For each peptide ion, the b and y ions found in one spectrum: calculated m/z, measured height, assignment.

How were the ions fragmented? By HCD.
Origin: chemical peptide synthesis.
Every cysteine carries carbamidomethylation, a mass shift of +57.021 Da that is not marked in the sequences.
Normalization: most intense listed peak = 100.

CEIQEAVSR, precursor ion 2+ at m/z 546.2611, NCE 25
175.119; 5.0 y1
262.151; 23.0 y2
290.081; 100.0 b2
345.182; 3.0 y6++
361.219; 14.0 y3
401.725; 8.0 y7++
403.165; 38.0 b3
432.257; 27.0 y4
531.223; 10.0 b4
561.299; 46.0 y5
660.266; 5.0 b5
689.358; 76.0 y6
731.303; 4.0 b6
802.442; 69.0 y7
830.371; 3.0 b7
931.484; 5.0 y8

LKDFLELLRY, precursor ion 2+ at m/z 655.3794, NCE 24
242.186; 41.0 b2
338.182; 13.0 y2
357.213; 17.0 b3
451.266; 7.0 y3
504.282; 9.0 b4
564.350; 14.0 y4
564.842; 41.0 b9++
598.837; 42.0 y9++
617.366; 14.0 b5
693.393; 31.0 y5
746.408; 8.0 b6
806.477; 25.0 y6
859.492; 6.0 b7
953.545; 25.0 y7
972.576; 9.0 b8
1068.572; 100.0 y8

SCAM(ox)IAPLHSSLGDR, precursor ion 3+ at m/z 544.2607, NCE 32
175.119; 29.6 y1
248.070; 61.1 b2
319.107; 25.9 b3
347.167; 7.4 y3
386.191; 50.0 y7++
442.733; 9.3 y8++
460.251; 5.6 y4
466.142; 18.5 b4
491.259; 100.0 y9++
526.778; 74.1 y10++
547.283; 16.7 y5
579.227; 3.7 b5
583.320; 25.9 y11++
634.315; 64.8 y6
656.838; 33.3 y12++
692.356; 42.6 y13++
771.374; 37.0 y7
772.371; 14.8 y14++
884.458; 9.3 y8
981.511; 88.9 y9
1052.548; 20.4 y10
1165.632; 7.4 y11